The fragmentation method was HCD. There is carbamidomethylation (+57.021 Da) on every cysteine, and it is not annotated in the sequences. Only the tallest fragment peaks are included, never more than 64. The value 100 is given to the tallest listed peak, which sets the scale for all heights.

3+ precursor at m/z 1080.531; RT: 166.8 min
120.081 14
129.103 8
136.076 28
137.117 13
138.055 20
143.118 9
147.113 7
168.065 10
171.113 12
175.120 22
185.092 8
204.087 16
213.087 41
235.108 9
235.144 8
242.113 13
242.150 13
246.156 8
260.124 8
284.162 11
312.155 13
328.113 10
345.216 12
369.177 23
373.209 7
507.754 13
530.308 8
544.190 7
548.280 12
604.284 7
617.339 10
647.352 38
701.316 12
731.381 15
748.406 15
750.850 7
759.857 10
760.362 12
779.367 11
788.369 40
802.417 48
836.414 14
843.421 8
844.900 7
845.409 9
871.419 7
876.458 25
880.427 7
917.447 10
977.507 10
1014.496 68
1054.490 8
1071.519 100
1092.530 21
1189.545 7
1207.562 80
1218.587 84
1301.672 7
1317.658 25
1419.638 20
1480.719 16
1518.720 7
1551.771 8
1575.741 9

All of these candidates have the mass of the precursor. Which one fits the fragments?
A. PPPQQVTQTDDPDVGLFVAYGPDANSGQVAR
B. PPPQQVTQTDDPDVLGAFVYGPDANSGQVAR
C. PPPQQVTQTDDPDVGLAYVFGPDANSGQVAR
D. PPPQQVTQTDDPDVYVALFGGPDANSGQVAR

The answer is C. b and y ion matches: 21 for A, 21 for B, 24 for C and 19 for D.

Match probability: 99%
Explained peaks:
mz,ion
120.08,imm F
136.08,imm Y
143.12,internal GL-CO
171.11,internal GL
175.12,y1
185.09,internal DP-CO
213.09,internal DP
235.11,internal AY
242.15,internal GLA
246.16,y2
312.16,internal PDV
328.11,internal DDP
369.18,internal PDVG
507.75,y10 2+
530.31,y5
548.28,b5
617.34,y6
647.35,b6
731.38,y7
748.41,b7
802.42,y8
876.46,b8
917.45,y9
977.51,b9
1014.50,y10
1054.49,y11-NH3
1071.52,y11
1092.53,b10
1189.55,b11-H2O
1207.56,b11
1218.59,y12
1317.66,y13
1419.64,b13
1480.72,y14
1518.72,b14
1551.77,y15
1575.74,b15